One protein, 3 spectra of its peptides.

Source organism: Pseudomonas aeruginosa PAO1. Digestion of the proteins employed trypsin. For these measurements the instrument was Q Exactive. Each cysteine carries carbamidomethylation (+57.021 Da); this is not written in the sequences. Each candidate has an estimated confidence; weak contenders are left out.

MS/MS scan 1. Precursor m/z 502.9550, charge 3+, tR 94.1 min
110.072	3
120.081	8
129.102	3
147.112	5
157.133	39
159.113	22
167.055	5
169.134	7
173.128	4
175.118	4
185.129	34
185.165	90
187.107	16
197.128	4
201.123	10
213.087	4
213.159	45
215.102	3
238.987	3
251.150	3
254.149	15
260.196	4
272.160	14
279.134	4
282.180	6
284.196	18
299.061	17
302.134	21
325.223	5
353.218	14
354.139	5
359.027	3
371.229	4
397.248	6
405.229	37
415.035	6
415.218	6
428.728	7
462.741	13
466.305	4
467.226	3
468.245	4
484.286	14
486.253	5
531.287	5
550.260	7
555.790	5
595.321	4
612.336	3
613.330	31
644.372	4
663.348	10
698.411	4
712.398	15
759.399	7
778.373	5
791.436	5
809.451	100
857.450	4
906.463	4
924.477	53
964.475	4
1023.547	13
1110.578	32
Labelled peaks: 147.112 -> y1 +K; 260.196 -> y2 +L; 484.286 -> y4 +SH; 613.330 -> y5 +E; 712.398 -> y6 +V; 809.451 -> y7 +P; 405.229 -> y7++; 924.477 -> y8 +D; 462.741 -> y8++; 1023.547 -> y9 +V; 1110.578 -> y10 +S; 555.790 -> y10++; 612.336 -> y11++ +L; 213.159 -> b2 +VL; 284.196 -> b3 +A; 698.411 -> b7; 129.102 -> y1-H2O; 595.321 -> y5-H2O; 791.436 -> y7-H2O; 906.463 -> y8-H2O; 466.305 -> b5-H2O; 185.165 -> a2; 157.133 -> internal LA-CO; 159.113 -> internal SV-CO; 169.134 -> internal PV-CO; 173.128 -> internal LS-CO; 185.129 -> internal LA; 187.107 -> internal SV; 197.128 -> internal PV; 201.123 -> internal LS; 213.087 -> internal DP; 215.102 -> internal VD; 251.150 -> internal HL; 254.149 -> internal ALS-H2O; 272.160 -> internal ALS; 302.134 -> internal SVD; 354.139 -> internal ESH; 371.229 -> internal ALSV; 415.218 -> internal LSVD; 467.226 -> internal ESHL; 550.260 -> internal PVESH; 663.348 -> internal PVESHL; 110.072 -> imm H
ID: VLALSVDPVESHLK, probability 0.99

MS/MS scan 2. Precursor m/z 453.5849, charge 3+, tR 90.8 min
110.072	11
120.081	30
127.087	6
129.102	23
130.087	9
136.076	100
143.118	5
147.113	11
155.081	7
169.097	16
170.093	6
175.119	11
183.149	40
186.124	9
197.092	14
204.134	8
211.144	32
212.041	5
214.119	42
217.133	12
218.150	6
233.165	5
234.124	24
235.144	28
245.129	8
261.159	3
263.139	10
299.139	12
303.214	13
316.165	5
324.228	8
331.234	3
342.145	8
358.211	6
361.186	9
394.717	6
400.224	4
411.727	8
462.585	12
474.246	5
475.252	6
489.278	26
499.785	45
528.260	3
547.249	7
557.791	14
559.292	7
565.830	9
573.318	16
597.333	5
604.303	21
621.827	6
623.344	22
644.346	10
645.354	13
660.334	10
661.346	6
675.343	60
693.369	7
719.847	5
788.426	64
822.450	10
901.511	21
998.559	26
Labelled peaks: 147.113 -> y1 +K; 303.214 -> y2 +R; 489.278 -> y4 +AD; 604.303 -> y5 +D; 675.343 -> y6 +A; 788.426 -> y7 +I; 394.717 -> y7++; 901.511 -> y8 +I; 998.559 -> y9 +P; 499.785 -> y9++; 573.318 -> y10++ +F; 214.119 -> b2 +VN; 361.186 -> b3 +F; 129.102 -> y1-H2O; 130.087 -> y1-NH3; 621.827 -> y11-NH3++; 197.092 -> b2-NH3; 186.124 -> a2; 183.149 -> internal PI-CO; 211.144 -> internal PI; 217.133 -> internal FP-CO; 245.129 -> internal FP; 324.228 -> internal PII; 358.211 -> internal FPI; 120.081 -> imm F
ID: VNFPIIADADRK, probability 0.99

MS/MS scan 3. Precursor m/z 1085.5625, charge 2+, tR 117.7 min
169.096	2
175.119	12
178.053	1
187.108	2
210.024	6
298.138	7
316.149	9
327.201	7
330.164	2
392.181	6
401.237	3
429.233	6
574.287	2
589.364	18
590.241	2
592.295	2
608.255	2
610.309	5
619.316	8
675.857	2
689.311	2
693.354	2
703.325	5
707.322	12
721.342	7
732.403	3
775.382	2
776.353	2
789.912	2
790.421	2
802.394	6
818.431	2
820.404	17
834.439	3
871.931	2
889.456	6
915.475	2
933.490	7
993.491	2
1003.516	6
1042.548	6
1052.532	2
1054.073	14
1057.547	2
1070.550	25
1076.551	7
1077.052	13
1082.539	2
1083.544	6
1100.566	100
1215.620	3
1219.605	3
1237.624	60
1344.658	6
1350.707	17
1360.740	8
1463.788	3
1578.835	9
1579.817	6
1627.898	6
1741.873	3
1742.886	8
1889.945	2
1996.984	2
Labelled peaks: 175.119 -> y1 +R; 589.364 -> y5; 818.431 -> y7 +ND; 1003.516 -> y9 +NA; 1100.566 -> y10 +P; 1237.624 -> y11 +H; 619.316 -> y11++; 1350.707 -> y12 +I; 675.857 -> y12++; 1463.788 -> y13 +L; 732.403 -> y13++; 789.912 -> y14++ +D; 1741.873 -> y15 +Y; 187.108 -> b2 +VS; 316.149 -> b3 +E; 429.233 -> b4 +L; 592.295 -> b5 +Y; 707.322 -> b6 +D; 820.404 -> b7 +L; 933.490 -> b8 +I; 1070.550 -> b9 +H; 1083.544 -> y10-NH3; 1219.605 -> y11-H2O; 610.309 -> y11-H2O++; 169.096 -> b2-H2O; 298.138 -> b3-H2O; 574.287 -> b5-H2O; 689.311 -> b6-H2O; 802.394 -> b7-H2O; 915.475 -> b8-H2O; 1052.532 -> b9-H2O; 401.237 -> a4; 1042.548 -> a9; 1076.551 -> prec-H2O++; 1077.052 -> prec-NH3++; 330.164 -> internal SEL; 392.181 -> internal LYD; 790.421 -> y14++ iso1
ID: VSELYDLIHPNANDTLTVR, probability 0.99

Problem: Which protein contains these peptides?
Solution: Probable antioxidant protein (PA3450, Q9HYF6).

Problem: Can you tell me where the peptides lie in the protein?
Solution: VLALSVDPVESHLK (66-79), VNFPIIADADRK (92-103), VSELYDLIHPNANDTLTVR (104-122).

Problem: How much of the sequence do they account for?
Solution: That is 45 of 212 residues, so 21%.